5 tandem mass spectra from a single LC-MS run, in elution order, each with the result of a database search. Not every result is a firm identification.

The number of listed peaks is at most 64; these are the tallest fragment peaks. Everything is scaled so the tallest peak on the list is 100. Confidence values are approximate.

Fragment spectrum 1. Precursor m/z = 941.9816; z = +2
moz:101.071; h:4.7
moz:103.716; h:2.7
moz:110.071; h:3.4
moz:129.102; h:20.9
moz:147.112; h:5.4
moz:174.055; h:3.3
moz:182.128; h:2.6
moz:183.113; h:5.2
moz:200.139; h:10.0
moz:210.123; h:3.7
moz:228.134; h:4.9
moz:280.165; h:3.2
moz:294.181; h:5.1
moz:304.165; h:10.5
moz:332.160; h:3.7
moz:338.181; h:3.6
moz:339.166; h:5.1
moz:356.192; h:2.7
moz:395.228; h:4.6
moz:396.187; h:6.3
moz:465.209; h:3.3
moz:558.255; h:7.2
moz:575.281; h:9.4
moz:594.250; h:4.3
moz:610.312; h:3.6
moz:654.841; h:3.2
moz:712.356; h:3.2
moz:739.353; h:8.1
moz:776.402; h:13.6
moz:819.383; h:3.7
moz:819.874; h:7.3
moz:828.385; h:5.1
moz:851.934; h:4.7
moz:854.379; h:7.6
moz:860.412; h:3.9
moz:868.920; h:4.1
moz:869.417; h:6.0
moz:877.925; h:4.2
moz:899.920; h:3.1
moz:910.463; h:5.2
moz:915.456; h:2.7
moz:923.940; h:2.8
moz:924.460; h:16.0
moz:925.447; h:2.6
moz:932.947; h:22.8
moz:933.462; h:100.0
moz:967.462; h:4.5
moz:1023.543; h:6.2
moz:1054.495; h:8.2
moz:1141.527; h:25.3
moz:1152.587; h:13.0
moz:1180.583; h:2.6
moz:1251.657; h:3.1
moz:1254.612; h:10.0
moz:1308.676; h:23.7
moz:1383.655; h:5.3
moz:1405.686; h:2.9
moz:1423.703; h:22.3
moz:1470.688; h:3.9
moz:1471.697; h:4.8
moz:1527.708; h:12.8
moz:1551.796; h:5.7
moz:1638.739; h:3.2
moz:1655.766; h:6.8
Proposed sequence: W(+31.99)LKDGVELTREETFK
Confidence: 90%
Next best: none
Interpreted peaks:
moz:101.071; h:4.7; id:?
moz:103.716; h:2.7; id:?
moz:110.071; h:3.4; id:?
moz:129.102; h:20.9; id:y1-H2O
moz:147.112; h:5.4; id:y1
moz:174.055; h:3.3; id:?
moz:182.128; h:2.6; id:?
moz:183.113; h:5.2; id:?
moz:200.139; h:10.0; id:?
moz:210.123; h:3.7; id:?
moz:228.134; h:4.9; id:?
moz:280.165; h:3.2; id:?
moz:294.181; h:5.1; id:y2
moz:304.165; h:10.5; id:a2
moz:332.160; h:3.7; id:b2
moz:338.181; h:3.6; id:?
moz:339.166; h:5.1; id:?
moz:356.192; h:2.7; id:?
moz:395.228; h:4.6; id:y3
moz:396.187; h:6.3; id:?
moz:465.209; h:3.3; id:?
moz:558.255; h:7.2; id:b4-NH3
moz:575.281; h:9.4; id:b4
moz:594.250; h:4.3; id:?
moz:610.312; h:3.6; id:?
moz:654.841; h:3.2; id:y11 2+
moz:712.356; h:3.2; id:y12 2+
moz:739.353; h:8.1; id:?
moz:776.402; h:13.6; id:y13 2+
moz:819.383; h:3.7; id:?
moz:819.874; h:7.3; id:?
moz:828.385; h:5.1; id:?
moz:851.934; h:4.7; id:?
moz:854.379; h:7.6; id:?
moz:860.412; h:3.9; id:b7
moz:868.920; h:4.1; id:b14 2+
moz:869.417; h:6.0; id:b14 2+ isotope
moz:877.925; h:4.2; id:?
moz:899.920; h:3.1; id:?
moz:910.463; h:5.2; id:y7
moz:915.456; h:2.7; id:?
moz:923.940; h:2.8; id:?
moz:924.460; h:16.0; id:?
moz:925.447; h:2.6; id:?
moz:932.947; h:22.8; id:?
moz:933.462; h:100.0; id:parent-NH3 2+
moz:967.462; h:4.5; id:?
moz:1023.543; h:6.2; id:y8
moz:1054.495; h:8.2; id:?
moz:1141.527; h:25.3; id:?
moz:1152.587; h:13.0; id:y9
moz:1180.583; h:2.6; id:?
moz:1251.657; h:3.1; id:y10
moz:1254.612; h:10.0; id:?
moz:1308.676; h:23.7; id:y11
moz:1383.655; h:5.3; id:?
moz:1405.686; h:2.9; id:y12-H2O
moz:1423.703; h:22.3; id:y12
moz:1470.688; h:3.9; id:?
moz:1471.697; h:4.8; id:b12-NH3
moz:1527.708; h:12.8; id:?
moz:1551.796; h:5.7; id:y13
moz:1638.739; h:3.2; id:?
moz:1655.766; h:6.8; id:?

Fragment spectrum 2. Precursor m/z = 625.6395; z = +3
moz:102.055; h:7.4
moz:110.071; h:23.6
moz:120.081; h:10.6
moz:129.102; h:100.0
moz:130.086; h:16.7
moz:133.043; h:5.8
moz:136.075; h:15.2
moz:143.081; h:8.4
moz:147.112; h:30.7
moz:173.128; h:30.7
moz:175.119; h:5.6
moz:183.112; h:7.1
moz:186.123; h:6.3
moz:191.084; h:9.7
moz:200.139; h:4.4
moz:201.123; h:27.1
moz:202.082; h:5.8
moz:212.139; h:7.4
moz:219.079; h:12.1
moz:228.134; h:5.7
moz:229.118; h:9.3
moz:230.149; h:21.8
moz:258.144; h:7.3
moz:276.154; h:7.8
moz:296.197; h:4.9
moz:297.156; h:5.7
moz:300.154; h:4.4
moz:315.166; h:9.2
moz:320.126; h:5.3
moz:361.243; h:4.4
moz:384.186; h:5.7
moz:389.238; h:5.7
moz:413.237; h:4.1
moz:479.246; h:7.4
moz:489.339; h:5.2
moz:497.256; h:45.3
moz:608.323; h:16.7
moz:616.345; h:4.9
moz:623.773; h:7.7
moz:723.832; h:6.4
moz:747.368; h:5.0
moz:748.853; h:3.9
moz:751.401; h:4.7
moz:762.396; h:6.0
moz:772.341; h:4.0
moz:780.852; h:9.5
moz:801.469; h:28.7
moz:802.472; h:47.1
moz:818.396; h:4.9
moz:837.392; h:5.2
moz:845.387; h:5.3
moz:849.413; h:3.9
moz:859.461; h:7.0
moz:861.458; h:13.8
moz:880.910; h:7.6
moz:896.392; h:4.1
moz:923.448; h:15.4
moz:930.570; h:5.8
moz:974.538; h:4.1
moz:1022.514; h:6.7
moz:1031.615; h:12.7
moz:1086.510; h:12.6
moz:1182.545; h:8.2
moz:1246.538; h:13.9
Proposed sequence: ISLNSLC(+57.02)YGDM(+15.99)DKTIK isolated at M+1
Confidence: 99%
Next best: none
Interpreted peaks:
moz:102.055; h:7.4; id:?
moz:110.071; h:23.6; id:?
moz:120.081; h:10.6; id:?
moz:129.102; h:100.0; id:y1-H2O
moz:130.086; h:16.7; id:y1-NH3
moz:133.043; h:5.8; id:immonium C(cam)
moz:136.075; h:15.2; id:immonium Y
moz:143.081; h:8.4; id:?
moz:147.112; h:30.7; id:y1
moz:173.128; h:30.7; id:a2
moz:175.119; h:5.6; id:?
moz:183.112; h:7.1; id:b2-H2O
moz:186.123; h:6.3; id:?
moz:191.084; h:9.7; id:?
moz:200.139; h:4.4; id:?
moz:201.123; h:27.1; id:b2
moz:202.082; h:5.8; id:?
moz:212.139; h:7.4; id:?
moz:219.079; h:12.1; id:?
moz:228.134; h:5.7; id:?
moz:229.118; h:9.3; id:?
moz:230.149; h:21.8; id:?
moz:258.144; h:7.3; id:?
moz:276.154; h:7.8; id:?
moz:296.197; h:4.9; id:b3-H2O
moz:297.156; h:5.7; id:internal SLN-H2O
moz:300.154; h:4.4; id:?
moz:315.166; h:9.2; id:internal SLN
moz:320.126; h:5.3; id:?
moz:361.243; h:4.4; id:y3
moz:384.186; h:5.7; id:?
moz:389.238; h:5.7; id:?
moz:413.237; h:4.1; id:?
moz:479.246; h:7.4; id:?
moz:489.339; h:5.2; id:y4
moz:497.256; h:45.3; id:?
moz:608.323; h:16.7; id:?
moz:616.345; h:4.9; id:?
moz:623.773; h:7.7; id:y10 2+
moz:723.832; h:6.4; id:y12 2+
moz:747.368; h:5.0; id:?
moz:748.853; h:3.9; id:y13-CH4SO 2+
moz:751.401; h:4.7; id:y6
moz:762.396; h:6.0; id:?
moz:772.341; h:4.0; id:y13-NH3 2+
moz:780.852; h:9.5; id:y13 2+
moz:801.469; h:28.7; id:?
moz:802.472; h:47.1; id:?
moz:818.396; h:4.9; id:?
moz:837.392; h:5.2; id:y14 2+
moz:845.387; h:5.3; id:?
moz:849.413; h:3.9; id:?
moz:859.461; h:7.0; id:?
moz:861.458; h:13.8; id:?
moz:880.910; h:7.6; id:y15 2+
moz:896.392; h:4.1; id:?
moz:923.448; h:15.4; id:y8
moz:930.570; h:5.8; id:?
moz:974.538; h:4.1; id:?
moz:1022.514; h:6.7; id:y9-CH4SO
moz:1031.615; h:12.7; id:?
moz:1086.510; h:12.6; id:y9
moz:1182.545; h:8.2; id:y10-CH4SO
moz:1246.538; h:13.9; id:y10

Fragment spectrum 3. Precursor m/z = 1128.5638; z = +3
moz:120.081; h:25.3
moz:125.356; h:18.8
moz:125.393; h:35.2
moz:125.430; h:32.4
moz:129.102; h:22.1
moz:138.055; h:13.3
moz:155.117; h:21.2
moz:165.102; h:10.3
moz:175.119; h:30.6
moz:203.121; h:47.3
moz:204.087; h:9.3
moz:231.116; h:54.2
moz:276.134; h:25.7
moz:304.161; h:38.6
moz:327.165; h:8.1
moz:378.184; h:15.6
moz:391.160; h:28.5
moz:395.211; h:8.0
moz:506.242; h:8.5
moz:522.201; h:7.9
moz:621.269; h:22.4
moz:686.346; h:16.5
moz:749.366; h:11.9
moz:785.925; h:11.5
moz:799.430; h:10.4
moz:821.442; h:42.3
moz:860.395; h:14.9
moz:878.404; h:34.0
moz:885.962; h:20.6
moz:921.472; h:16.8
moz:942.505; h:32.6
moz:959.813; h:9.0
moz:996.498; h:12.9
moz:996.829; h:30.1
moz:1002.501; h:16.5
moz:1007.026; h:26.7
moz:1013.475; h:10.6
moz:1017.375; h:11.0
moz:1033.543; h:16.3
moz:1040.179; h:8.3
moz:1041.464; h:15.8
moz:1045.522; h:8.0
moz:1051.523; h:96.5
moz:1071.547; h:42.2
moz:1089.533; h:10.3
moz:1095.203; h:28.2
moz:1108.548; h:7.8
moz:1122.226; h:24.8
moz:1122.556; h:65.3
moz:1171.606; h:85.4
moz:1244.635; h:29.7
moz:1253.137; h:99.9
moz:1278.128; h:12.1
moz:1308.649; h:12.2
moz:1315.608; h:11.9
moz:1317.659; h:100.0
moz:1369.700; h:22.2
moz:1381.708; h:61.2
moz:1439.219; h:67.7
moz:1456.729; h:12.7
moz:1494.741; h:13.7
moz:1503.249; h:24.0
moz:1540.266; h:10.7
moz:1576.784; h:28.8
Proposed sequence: VMFQDKEYSIEEIEAGRIPNPHLGPVEER isolated at M+1
Confidence: 99%
Next best: none
Interpreted peaks:
moz:120.081; h:25.3; id:immonium F
moz:125.356; h:18.8; id:?
moz:125.393; h:35.2; id:?
moz:125.430; h:32.4; id:?
moz:129.102; h:22.1; id:?
moz:138.055; h:13.3; id:?
moz:155.117; h:21.2; id:?
moz:165.102; h:10.3; id:?
moz:175.119; h:30.6; id:y1
moz:203.121; h:47.3; id:a2
moz:204.087; h:9.3; id:?
moz:231.116; h:54.2; id:b2
moz:276.134; h:25.7; id:internal FQ
moz:304.161; h:38.6; id:y2
moz:327.165; h:8.1; id:?
moz:378.184; h:15.6; id:b3
moz:391.160; h:28.5; id:internal FQD
moz:395.211; h:8.0; id:?
moz:506.242; h:8.5; id:b4
moz:522.201; h:7.9; id:internal MFQD
moz:621.269; h:22.4; id:b5
moz:686.346; h:16.5; id:y6
moz:749.366; h:11.9; id:b6
moz:785.925; h:11.5; id:y14 2+
moz:799.430; h:10.4; id:y7
moz:821.442; h:42.3; id:y15 2+
moz:860.395; h:14.9; id:b7-H2O
moz:878.404; h:34.0; id:b7
moz:885.962; h:20.6; id:y16 2+
moz:921.472; h:16.8; id:?
moz:942.505; h:32.6; id:y17 2+
moz:959.813; h:9.0; id:?
moz:996.498; h:12.9; id:?
moz:996.829; h:30.1; id:?
moz:1002.501; h:16.5; id:y26 3+
moz:1007.026; h:26.7; id:y18 2+
moz:1013.475; h:10.6; id:b17 2+
moz:1017.375; h:11.0; id:?
moz:1033.543; h:16.3; id:y9
moz:1040.179; h:8.3; id:?
moz:1041.464; h:15.8; id:b8
moz:1045.522; h:8.0; id:?
moz:1051.523; h:96.5; id:y27 3+
moz:1071.547; h:42.2; id:y19 2+
moz:1089.533; h:10.3; id:?
moz:1095.203; h:28.2; id:y28 3+
moz:1108.548; h:7.8; id:?
moz:1122.226; h:24.8; id:parent-H2O 3+
moz:1122.556; h:65.3; id:parent-NH3 3+
moz:1171.606; h:85.4; id:y21 2+
moz:1244.635; h:29.7; id:y11
moz:1253.137; h:99.9; id:y22 2+
moz:1278.128; h:12.1; id:?
moz:1308.649; h:12.2; id:y23-H2O 2+
moz:1315.608; h:11.9; id:?
moz:1317.659; h:100.0; id:y23 2+
moz:1369.700; h:22.2; id:?
moz:1381.708; h:61.2; id:y24 2+
moz:1439.219; h:67.7; id:y25 2+
moz:1456.729; h:12.7; id:?
moz:1494.741; h:13.7; id:y26-NH3 2+
moz:1503.249; h:24.0; id:y26 2+
moz:1540.266; h:10.7; id:b27 2+
moz:1576.784; h:28.8; id:y27 2+

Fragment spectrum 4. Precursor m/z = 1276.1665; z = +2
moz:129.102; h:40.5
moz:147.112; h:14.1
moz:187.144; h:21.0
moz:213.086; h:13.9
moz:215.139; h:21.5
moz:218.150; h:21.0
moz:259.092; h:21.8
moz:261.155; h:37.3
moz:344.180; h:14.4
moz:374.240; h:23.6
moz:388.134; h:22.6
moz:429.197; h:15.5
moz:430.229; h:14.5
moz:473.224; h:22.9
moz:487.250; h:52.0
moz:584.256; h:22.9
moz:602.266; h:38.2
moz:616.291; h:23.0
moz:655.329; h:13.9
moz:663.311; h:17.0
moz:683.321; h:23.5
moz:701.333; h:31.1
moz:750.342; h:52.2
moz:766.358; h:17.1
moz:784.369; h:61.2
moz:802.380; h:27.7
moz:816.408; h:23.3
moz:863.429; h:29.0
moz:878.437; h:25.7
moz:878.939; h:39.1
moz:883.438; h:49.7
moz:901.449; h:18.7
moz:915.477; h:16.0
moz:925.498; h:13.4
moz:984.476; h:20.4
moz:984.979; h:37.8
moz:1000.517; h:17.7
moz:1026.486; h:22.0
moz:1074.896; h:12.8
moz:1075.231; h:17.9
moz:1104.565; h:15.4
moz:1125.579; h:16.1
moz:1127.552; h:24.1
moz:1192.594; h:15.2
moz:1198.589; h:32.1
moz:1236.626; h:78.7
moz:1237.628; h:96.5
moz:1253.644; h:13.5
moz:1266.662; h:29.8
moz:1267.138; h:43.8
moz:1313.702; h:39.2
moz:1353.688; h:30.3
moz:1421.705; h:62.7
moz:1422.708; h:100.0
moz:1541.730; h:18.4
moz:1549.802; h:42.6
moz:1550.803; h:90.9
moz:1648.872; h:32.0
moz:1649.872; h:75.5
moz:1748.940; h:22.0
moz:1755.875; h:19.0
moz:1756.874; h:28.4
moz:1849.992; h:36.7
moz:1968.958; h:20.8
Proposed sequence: TLEEEVTVVKGQPLYLSC(+57.02)ELNK isolated at M+2
Confidence: 99%
Next best: none
Interpreted peaks:
moz:129.102; h:40.5; id:y1-H2O
moz:147.112; h:14.1; id:y1
moz:187.144; h:21.0; id:a2
moz:213.086; h:13.9; id:?
moz:215.139; h:21.5; id:b2
moz:218.150; h:21.0; id:?
moz:259.092; h:21.8; id:internal EE
moz:261.155; h:37.3; id:y2
moz:344.180; h:14.4; id:b3
moz:374.240; h:23.6; id:y3
moz:388.134; h:22.6; id:internal EEE
moz:429.197; h:15.5; id:?
moz:430.229; h:14.5; id:?
moz:473.224; h:22.9; id:b4
moz:487.250; h:52.0; id:?
moz:584.256; h:22.9; id:b5-H2O
moz:602.266; h:38.2; id:b5
moz:616.291; h:23.0; id:?
moz:655.329; h:13.9; id:?
moz:663.311; h:17.0; id:y5
moz:683.321; h:23.5; id:b6-H2O
moz:701.333; h:31.1; id:b6
moz:750.342; h:52.2; id:y6
moz:766.358; h:17.1; id:?
moz:784.369; h:61.2; id:b7-H2O
moz:802.380; h:27.7; id:b7
moz:816.408; h:23.3; id:?
moz:863.429; h:29.0; id:y7
moz:878.437; h:25.7; id:?
moz:878.939; h:39.1; id:?
moz:883.438; h:49.7; id:b8-H2O
moz:901.449; h:18.7; id:b8
moz:915.477; h:16.0; id:?
moz:925.498; h:13.4; id:?
moz:984.476; h:20.4; id:?
moz:984.979; h:37.8; id:?
moz:1000.517; h:17.7; id:b9
moz:1026.486; h:22.0; id:y8
moz:1074.896; h:12.8; id:?
moz:1075.231; h:17.9; id:?
moz:1104.565; h:15.4; id:?
moz:1125.579; h:16.1; id:?
moz:1127.552; h:24.1; id:?
moz:1192.594; h:15.2; id:?
moz:1198.589; h:32.1; id:?
moz:1236.626; h:78.7; id:y10
moz:1237.628; h:96.5; id:y10 isotope
moz:1253.644; h:13.5; id:?
moz:1266.662; h:29.8; id:?
moz:1267.138; h:43.8; id:?
moz:1313.702; h:39.2; id:b12
moz:1353.688; h:30.3; id:?
moz:1421.705; h:62.7; id:y12
moz:1422.708; h:100.0; id:y12 isotope
moz:1541.730; h:18.4; id:?
moz:1549.802; h:42.6; id:y13
moz:1550.803; h:90.9; id:y13 isotope
moz:1648.872; h:32.0; id:y14
moz:1649.872; h:75.5; id:y14 isotope
moz:1748.940; h:22.0; id:?
moz:1755.875; h:19.0; id:?
moz:1756.874; h:28.4; id:?
moz:1849.992; h:36.7; id:?
moz:1968.958; h:20.8; id:?

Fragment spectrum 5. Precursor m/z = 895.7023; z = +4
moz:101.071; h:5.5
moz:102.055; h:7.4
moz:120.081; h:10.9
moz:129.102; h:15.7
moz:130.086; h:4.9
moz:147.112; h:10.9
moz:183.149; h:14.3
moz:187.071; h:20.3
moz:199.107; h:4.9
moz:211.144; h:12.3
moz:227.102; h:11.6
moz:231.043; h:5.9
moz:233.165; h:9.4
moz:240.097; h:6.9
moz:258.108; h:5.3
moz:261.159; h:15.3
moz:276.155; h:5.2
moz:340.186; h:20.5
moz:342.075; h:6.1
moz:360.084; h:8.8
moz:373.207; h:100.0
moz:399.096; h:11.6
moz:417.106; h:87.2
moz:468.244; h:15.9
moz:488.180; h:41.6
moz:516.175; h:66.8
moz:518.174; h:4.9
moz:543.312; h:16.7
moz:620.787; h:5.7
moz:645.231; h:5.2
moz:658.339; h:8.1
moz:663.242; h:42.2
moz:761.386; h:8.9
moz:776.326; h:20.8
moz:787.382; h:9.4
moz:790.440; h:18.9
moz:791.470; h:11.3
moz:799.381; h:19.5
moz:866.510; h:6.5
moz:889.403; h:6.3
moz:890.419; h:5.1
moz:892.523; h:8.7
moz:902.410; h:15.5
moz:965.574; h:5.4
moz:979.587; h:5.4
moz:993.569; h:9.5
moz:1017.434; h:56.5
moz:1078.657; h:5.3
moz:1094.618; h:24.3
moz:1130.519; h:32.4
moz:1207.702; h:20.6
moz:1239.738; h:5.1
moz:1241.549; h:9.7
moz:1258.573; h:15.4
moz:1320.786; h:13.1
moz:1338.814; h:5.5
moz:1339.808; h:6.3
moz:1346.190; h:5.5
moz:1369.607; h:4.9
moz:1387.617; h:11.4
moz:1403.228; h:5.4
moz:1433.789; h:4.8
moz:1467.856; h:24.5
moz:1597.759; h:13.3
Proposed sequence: C(+39.99)SEGVFLLTTTPRPVIVEPLEQLDDEDGLPEK
Confidence: 75%
Next best: none
Interpreted peaks:
moz:101.071; h:5.5; id:immonium Q
moz:102.055; h:7.4; id:immonium E
moz:120.081; h:10.9; id:immonium F
moz:129.102; h:15.7; id:y1-H2O
moz:130.086; h:4.9; id:y1-NH3
moz:147.112; h:10.9; id:y1
moz:183.149; h:14.3; id:internal PL-CO
moz:187.071; h:20.3; id:internal EG
moz:199.107; h:4.9; id:internal TP
moz:211.144; h:12.3; id:internal PL
moz:227.102; h:11.6; id:internal EP
moz:231.043; h:5.9; id:b2
moz:233.165; h:9.4; id:internal FL-CO
moz:240.097; h:6.9; id:internal EQ-H2O
moz:258.108; h:5.3; id:internal EQ
moz:261.159; h:15.3; id:internal FL
moz:276.155; h:5.2; id:y2
moz:340.186; h:20.5; id:internal EPL
moz:342.075; h:6.1; id:b3-H2O
moz:360.084; h:8.8; id:b3
moz:373.207; h:100.0; id:y3
moz:399.096; h:11.6; id:b4-H2O
moz:417.106; h:87.2; id:b4
moz:468.244; h:15.9; id:internal PLEQ
moz:488.180; h:41.6; id:a5
moz:516.175; h:66.8; id:b5
moz:518.174; h:4.9; id:?
moz:543.312; h:16.7; id:y5
moz:620.787; h:5.7; id:y11-H2O 2+
moz:645.231; h:5.2; id:b6-H2O
moz:658.339; h:8.1; id:y6
moz:663.242; h:42.2; id:b6
moz:761.386; h:8.9; id:?
moz:776.326; h:20.8; id:b7
moz:787.382; h:9.4; id:y7
moz:790.440; h:18.9; id:?
moz:791.470; h:11.3; id:?
moz:799.381; h:19.5; id:y14 2+
moz:866.510; h:6.5; id:?
moz:889.403; h:6.3; id:b8
moz:890.419; h:5.1; id:?
moz:892.523; h:8.7; id:?
moz:902.410; h:15.5; id:y8
moz:965.574; h:5.4; id:?
moz:979.587; h:5.4; id:?
moz:993.569; h:9.5; id:?
moz:1017.434; h:56.5; id:y9
moz:1078.657; h:5.3; id:?
moz:1094.618; h:24.3; id:?
moz:1130.519; h:32.4; id:y10
moz:1207.702; h:20.6; id:?
moz:1239.738; h:5.1; id:?
moz:1241.549; h:9.7; id:y11-NH3
moz:1258.573; h:15.4; id:y11
moz:1320.786; h:13.1; id:?
moz:1338.814; h:5.5; id:?
moz:1339.808; h:6.3; id:?
moz:1346.190; h:5.5; id:y24 2+
moz:1369.607; h:4.9; id:y12-H2O
moz:1387.617; h:11.4; id:y12
moz:1403.228; h:5.4; id:?
moz:1433.789; h:4.8; id:?
moz:1467.856; h:24.5; id:?
moz:1597.759; h:13.3; id:y14

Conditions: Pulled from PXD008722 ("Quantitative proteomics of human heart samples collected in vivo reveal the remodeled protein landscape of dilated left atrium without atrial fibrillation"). The sample analysed here came from Homo sapiens. Sample details: material: right atrium biopsy; clinical group: mitral valve regurgitation; fraction: 3. Proteins were subjected to digestion with trypsin. Instrument = Q Exactive; fragmentation = HCD.